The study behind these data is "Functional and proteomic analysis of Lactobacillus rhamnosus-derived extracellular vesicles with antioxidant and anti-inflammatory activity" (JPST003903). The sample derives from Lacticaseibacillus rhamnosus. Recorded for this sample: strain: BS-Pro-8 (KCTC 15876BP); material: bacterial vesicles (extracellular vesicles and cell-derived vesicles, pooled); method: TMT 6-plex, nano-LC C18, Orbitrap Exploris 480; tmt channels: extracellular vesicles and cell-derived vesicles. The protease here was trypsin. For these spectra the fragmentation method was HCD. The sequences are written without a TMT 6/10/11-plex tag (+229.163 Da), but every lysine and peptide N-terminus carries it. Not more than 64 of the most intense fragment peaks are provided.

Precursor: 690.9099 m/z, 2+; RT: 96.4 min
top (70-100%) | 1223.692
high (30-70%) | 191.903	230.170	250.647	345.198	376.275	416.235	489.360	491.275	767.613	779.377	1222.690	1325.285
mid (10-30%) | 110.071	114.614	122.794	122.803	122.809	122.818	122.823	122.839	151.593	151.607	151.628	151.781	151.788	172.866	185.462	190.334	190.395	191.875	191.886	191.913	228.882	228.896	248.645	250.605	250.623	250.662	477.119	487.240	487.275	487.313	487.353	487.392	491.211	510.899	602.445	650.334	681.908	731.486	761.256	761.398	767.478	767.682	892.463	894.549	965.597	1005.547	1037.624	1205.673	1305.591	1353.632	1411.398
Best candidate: DAAYEIIK
Estimated confidence: near certain
Also possible: nothing close
Elemental formula: C58[13C]8H107N11[15N]2O18 | Theoretical neutral mass: 1379.8066 Da | Precursor error: -1.0 ppm | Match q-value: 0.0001 | Order taken from the database: none
Peak labels:
376.275  y1 +K
489.360  y2 +I
602.445  y3 +I
731.486  y4 +E
894.549  y5 +Y
965.597  y6 +A
345.198  b1 +D
416.235  b2 +A
487.275  b3 +A
650.334  b4 +Y
779.377  b5 +E
892.463  b6 +I
1005.547  b7 +I
681.908  p-18(2+)
230.170  whole tag